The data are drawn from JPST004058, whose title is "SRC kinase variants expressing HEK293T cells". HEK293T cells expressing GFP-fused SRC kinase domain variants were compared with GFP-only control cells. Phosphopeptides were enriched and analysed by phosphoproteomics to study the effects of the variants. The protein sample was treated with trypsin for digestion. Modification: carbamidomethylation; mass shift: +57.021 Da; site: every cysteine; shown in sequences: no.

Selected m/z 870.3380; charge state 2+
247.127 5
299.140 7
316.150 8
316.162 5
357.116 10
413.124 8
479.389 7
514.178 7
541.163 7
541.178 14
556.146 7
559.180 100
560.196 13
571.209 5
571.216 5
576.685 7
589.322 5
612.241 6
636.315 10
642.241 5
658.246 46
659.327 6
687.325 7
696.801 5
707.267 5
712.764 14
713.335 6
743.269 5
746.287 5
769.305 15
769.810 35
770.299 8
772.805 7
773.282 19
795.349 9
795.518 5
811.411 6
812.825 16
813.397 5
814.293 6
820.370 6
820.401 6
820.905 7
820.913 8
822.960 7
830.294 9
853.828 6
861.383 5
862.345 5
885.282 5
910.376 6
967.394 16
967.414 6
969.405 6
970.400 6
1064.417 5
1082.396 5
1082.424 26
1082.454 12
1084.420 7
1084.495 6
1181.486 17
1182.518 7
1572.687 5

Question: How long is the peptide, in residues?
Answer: It contains 14 residues.

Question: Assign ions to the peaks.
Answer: {"559.180": "b4", "658.246": "b5", "1082.424": "y9", "773.282": "b6", "1181.486": "y10", "967.394": "y8", "812.825": "y13^2", "769.305": "y12^2", "712.764": "y11^2", "795.349": "y6", "830.294": "b7", "316.150": "b3", "910.376": "y7", "1064.417": "y9-H2O", "571.216": "internal LY(+79.97)VD"}

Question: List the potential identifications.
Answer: DSLY(+79.97)VDGDCTMDIR
Match probability: 99%